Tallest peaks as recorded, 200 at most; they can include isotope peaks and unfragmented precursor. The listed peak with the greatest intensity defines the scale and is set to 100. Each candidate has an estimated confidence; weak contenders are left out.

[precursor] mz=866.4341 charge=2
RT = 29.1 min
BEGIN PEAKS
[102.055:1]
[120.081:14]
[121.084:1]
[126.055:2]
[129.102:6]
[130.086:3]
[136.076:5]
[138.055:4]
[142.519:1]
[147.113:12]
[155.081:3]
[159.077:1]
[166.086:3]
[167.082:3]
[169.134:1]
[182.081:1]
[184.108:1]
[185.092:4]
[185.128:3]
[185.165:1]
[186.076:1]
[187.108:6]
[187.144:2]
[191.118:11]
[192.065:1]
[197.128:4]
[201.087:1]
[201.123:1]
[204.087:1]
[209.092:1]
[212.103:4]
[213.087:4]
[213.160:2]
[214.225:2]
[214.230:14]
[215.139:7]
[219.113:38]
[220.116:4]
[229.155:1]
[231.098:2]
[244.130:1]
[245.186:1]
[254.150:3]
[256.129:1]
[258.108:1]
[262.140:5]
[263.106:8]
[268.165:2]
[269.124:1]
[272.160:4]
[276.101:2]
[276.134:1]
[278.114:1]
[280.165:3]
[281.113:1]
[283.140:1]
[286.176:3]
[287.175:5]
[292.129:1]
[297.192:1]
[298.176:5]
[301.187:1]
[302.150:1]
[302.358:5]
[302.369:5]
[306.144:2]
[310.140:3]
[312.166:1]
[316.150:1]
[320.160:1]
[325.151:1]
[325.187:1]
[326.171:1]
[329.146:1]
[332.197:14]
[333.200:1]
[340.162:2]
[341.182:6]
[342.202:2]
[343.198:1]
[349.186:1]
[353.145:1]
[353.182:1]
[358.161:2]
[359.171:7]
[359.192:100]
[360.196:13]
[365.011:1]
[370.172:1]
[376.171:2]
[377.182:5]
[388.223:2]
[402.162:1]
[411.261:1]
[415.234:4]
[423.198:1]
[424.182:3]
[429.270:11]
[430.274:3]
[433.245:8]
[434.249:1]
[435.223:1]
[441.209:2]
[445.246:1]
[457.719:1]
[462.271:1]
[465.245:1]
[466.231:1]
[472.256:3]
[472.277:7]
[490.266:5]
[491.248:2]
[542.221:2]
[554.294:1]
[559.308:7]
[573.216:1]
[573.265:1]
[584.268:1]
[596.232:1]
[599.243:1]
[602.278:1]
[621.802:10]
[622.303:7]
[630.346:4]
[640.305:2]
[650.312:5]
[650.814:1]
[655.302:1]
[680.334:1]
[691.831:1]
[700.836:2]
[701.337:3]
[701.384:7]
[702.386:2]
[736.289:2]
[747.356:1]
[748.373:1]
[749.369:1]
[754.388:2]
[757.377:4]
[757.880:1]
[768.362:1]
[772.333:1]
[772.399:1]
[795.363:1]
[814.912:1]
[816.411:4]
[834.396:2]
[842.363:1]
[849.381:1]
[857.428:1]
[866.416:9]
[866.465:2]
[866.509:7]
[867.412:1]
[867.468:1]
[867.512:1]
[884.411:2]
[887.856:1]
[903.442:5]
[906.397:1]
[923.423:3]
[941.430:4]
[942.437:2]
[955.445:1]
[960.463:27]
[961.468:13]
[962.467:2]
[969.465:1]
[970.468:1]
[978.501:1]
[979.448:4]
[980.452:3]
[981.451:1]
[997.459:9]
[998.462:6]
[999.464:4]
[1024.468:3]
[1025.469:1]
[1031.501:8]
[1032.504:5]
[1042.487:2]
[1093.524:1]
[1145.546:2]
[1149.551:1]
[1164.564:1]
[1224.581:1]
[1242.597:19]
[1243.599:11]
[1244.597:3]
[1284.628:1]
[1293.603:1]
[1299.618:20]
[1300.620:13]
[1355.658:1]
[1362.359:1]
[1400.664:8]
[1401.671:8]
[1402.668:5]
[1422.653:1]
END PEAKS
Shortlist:
#1 FALTGPNAGSDAASIPDK (99%)
Mods: none
Theoretical neutral mass: 1730.8475 Da
Share of listed intensity explained: 68%
Bonds covered: 16 of 17
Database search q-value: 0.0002
Measured neutral mass: 1730.854 Da
Specificity: one end was not made by the enzyme
Annotation:
  359.192 y3
  219.113 b2
  960.463 y10
  1299.618 y14
  1242.597 y13
  120.081 immonium F
  332.197 b3
  961.468 y10 isotope
  1300.620 y14 isotope
  360.196 y3 isotope
  147.113 y1
  1243.599 y13 isotope
  191.118 a2
  621.802 y13^2+
  1031.501 y11
  1400.664 y15
  1401.671 y15 isotope
  433.245 b4
  559.308 y5
  472.277 y4
  215.139 internal LT
  701.384 y7
  622.303 y13^2+ isotope
  341.182 y3-H2O
  129.102 y1-H2O
  298.176 internal SIP
  262.140 y2
  1402.668 y15 2nd isotope
  903.442 y9
  650.312 y14^2+
  490.266 b5
  1032.504 y11 isotope
  630.346 y6
  213.087 internal PD
  415.234 b4-H2O
  757.377 y16^2+
  212.103 internal PN
  197.128 internal LT-H2O
  272.160 internal LTG
  220.116 b2 isotope
  816.411 y8
  185.092 internal PD-CO
  254.150 internal LTG-H2O
  280.165 internal SIP-H2O
  1244.597 y13 2nd isotope
  130.086 y1-NH3
  286.176 internal ALT
  472.256 b5-H2O
  155.081 internal GP
  185.128 internal AL
  962.467 y10 2nd isotope
  702.386 y7 isotope
  1145.546 y12
  542.221 internal PNAGSD
  754.388 b8-H2O
  340.162 internal GPNA
  700.836 y15^2+
  187.144 internal LT-CO
  268.165 internal ALT-H2O
  283.140 internal PNA
  269.124 internal GPN
  772.399 b8
  326.171 internal IPD
  748.373 y16-H2O^2+
  201.123 internal SI
  757.880 y16^2+ isotope
  184.108 internal PN-CO
  333.200 b3 isotope
  462.271 a5
  434.249 b4 isotope
  370.172 internal TGPN
  691.831 y15-H2O^2+
  857.428 parent-H2O^2+
  159.077 internal TG
  1355.658 b15-H2O
  343.198 internal ALTG
  1224.581 y13-H2O
  256.129 internal TGP
  258.108 internal DAA
  650.814 y14^2+ isotope
  244.130 y2-H2O
  121.084 immonium F isotope

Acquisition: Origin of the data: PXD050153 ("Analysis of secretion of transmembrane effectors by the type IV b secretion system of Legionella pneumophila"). The material is from Legionella pneumophila. Digestion was done with trypsin. Recorded with HCD fragmentation (instrument: Q Exactive).